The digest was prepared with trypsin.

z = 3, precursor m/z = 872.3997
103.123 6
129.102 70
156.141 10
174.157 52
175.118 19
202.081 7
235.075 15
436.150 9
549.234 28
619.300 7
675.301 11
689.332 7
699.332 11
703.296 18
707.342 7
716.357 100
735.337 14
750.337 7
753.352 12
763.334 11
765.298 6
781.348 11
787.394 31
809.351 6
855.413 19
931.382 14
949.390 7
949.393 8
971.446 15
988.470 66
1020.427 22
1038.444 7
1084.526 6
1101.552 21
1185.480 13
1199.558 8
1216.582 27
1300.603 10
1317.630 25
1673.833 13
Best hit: M[+15.9949]SSNISETTAM[+15.9949]ITDINSAPSEIDR (prob. 0.99)
Mods: oxidation on M1 and oxidation on M11; Theoretical neutral mass: 2614.1738 Da; Mass error: +1.3 ppm; Share of listed intensity explained: 61%; Precursor neutral mass: 2614.177 Da; Residues whose order the peaks leave open: M1-S2, S3-N4, S6-A10, N16-S17, S20-D23
Fragment matches:
716.357	y6
988.470	y9
787.394	y7
549.234	b5
1216.582	y11
1317.630	y12
1020.427	b10-H2O
1101.552	y10
175.118	y1
971.446	y9-NH3
235.075	b2
1185.480	b11
699.332	y6-NH3
1300.603	y12-NH3
436.150	b4
1199.558	y11-NH3
949.393	b9-H2O
1038.444	b10
202.081	internal SN
707.342	y13-NH3++
619.300	y5
1084.526	y10-NH3